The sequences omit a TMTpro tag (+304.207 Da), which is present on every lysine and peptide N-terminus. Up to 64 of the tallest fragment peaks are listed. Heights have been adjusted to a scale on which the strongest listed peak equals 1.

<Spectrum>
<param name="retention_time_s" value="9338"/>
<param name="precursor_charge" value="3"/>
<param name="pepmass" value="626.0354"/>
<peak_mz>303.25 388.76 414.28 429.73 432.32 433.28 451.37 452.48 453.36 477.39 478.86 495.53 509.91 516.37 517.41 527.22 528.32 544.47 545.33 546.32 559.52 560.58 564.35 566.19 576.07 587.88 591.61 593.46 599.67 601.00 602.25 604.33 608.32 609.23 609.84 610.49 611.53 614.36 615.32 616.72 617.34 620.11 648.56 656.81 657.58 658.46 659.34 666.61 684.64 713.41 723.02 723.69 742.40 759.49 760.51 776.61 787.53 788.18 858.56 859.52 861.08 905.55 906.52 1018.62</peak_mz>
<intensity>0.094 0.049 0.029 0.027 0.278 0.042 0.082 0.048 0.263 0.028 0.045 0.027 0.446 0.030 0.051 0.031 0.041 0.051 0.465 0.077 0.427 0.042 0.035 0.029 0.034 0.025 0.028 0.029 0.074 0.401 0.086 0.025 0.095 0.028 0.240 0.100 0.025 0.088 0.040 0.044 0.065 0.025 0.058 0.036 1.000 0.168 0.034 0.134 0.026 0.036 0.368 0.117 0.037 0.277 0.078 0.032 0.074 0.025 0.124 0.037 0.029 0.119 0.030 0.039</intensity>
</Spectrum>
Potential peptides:
* VLMQELVTLIEQR (0.99)
Chemical formula: C77[13C]7H147N19[15N]2O24S
Theoretical neutral mass: 1875.0824 Da
Precursor error: +1.0 ppm
Bond coverage: 10 of 12
Taxon: Homo sapiens
Precursor neutral mass: 1875.084 Da
Stretches of unproven order: V1-L2, Q12-R13
Fragment ions:
m/z 303.25: y2
m/z 432.32: y3
m/z 545.33: y4
m/z 658.46: y5
m/z 759.49: y6
m/z 858.56: y7
m/z 517.41: b2
m/z 648.56: b3
m/z 776.61: b4
m/z 905.55: b5
m/z 453.36: b5^2
m/z 1018.62: b6
m/z 509.91: b6^2
m/z 559.52: b7^2
m/z 609.84: b8^2
m/z 666.61: b9^2
m/z 723.02: b10^2
m/z 787.53: b11^2
m/z 414.28: y3-H2O
m/z 528.32: y4-NH3
m/z 601.00: b8-H2O^2
m/z 657.58: b9-H2O^2
m/z 433.28: y3+i
m/z 546.32: y4+i
m/z 659.34: y5+i
m/z 760.51: y6+i
m/z 859.52: y7+i
m/z 906.52: b5+i

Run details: Organism: Homo sapiens. The sample: strain: HEK293T; material: cultured cells; extract: AHA-labelled newly synthesized proteins, streptavidin enrichment. Protein cleavage by trypsin. Fragmentation by CID; spectra measured on Orbitrap Fusion Lumos. Fragment m/z values are accurate only to about 0.5.